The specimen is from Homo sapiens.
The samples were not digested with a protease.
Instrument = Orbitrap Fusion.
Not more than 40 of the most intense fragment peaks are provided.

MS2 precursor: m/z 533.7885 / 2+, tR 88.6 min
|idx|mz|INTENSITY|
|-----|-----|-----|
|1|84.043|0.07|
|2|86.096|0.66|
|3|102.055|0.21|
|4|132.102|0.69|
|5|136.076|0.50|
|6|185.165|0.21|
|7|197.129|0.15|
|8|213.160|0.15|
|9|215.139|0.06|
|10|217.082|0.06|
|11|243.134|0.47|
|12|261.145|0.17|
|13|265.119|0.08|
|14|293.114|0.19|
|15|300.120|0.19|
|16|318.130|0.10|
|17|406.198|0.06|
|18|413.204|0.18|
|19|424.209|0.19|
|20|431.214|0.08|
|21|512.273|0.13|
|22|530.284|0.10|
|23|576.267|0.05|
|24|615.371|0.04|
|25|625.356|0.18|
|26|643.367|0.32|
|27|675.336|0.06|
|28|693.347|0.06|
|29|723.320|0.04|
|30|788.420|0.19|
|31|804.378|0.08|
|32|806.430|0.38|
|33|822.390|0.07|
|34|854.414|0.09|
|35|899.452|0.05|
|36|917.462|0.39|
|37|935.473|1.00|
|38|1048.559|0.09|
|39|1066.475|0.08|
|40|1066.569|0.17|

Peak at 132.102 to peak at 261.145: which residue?
The spacing comes out at 129.043. That corresponds to glutamate (E), residue mass 129.043.

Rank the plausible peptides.
  VLSETLYEL: 98%

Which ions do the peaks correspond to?
86.096 L/I immonium | 102.055 E immonium | 132.102 y1 | 136.076 Y immonium | 185.165 a2 | 197.129 internal TL-H2O | 213.160 b2 | 215.139 internal TL | 217.082 internal SE | 243.134 y2-H2O | 261.145 y2 | 265.119 internal YE-CO | 293.114 internal YE | 300.120 internal SET-H2O | 318.130 internal SET | 406.198 y3-H2O | 424.209 y3 | 431.214 internal LSET | 512.273 b5-H2O | 530.284 b5 | 615.371 a6 | 625.356 b6-H2O | 643.367 b6 | 788.420 b7-H2O | 806.430 b7 | 854.414 y7 | 917.462 b8-H2O | 935.473 b8 | 1066.569 parent

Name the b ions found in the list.
b2, b5, b6, b7 and b8.